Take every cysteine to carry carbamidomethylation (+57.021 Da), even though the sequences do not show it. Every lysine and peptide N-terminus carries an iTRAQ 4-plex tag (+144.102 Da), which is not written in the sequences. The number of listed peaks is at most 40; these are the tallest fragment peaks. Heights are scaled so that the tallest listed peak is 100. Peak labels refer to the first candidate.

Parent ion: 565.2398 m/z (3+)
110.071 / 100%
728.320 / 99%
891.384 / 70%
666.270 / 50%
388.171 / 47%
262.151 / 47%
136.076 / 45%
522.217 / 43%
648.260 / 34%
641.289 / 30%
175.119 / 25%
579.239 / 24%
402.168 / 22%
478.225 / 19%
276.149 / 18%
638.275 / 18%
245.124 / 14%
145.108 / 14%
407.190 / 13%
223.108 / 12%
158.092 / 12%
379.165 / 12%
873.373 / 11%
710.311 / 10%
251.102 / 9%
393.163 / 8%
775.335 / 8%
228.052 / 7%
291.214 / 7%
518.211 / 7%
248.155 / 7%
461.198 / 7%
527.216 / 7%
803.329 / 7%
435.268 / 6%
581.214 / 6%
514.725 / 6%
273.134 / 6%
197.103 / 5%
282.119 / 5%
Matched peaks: imm H at 110.071; imm Y at 136.076; intact tag at 145.108; y1-NH3 at 158.092; y1 at 175.119; int YS-CO at 223.108; y2-NH3 at 245.124; a1 at 248.155; int YS at 251.102; y2 at 262.151; b1 at 276.149; int GSH at 282.119; b6-H2O(2+) at 393.163; b6(2+) at 402.168; b2 at 407.190; y4-NH3 at 461.198; y4 at 478.225; y8(2+) at 514.725; b8-H2O(2+) at 518.211; b3 at 522.217; b8(2+) at 527.216; b4 at 579.239; a5 at 638.275; y5 at 641.289; b5-H2O at 648.260; b5 at 666.270; y6-H2O at 710.311; y6 at 728.320; a6 at 775.335; b6 at 803.329; y7-H2O at 873.373; y7 at 891.384
Likeliest peptide: MMN(+0.98)GSHYSYSESR (high)
Explained intensity: 89%
Bond coverage: 11 of 12
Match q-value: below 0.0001
Source protein: Parkinson disease protein 7 homolog (Park7, Q99LX0)
Location: 133-145
Observed mass: 1692.698 Da
Residues whose order the peaks leave open: S10-E11

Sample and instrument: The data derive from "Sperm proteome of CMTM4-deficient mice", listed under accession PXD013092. The specimen is from Mus musculus. Experimental condition: material: sperm; itraq mix: Cmtm4 knockout and wild type. The peptides come from proteins digested with trypsin. MS used: Q Exactive.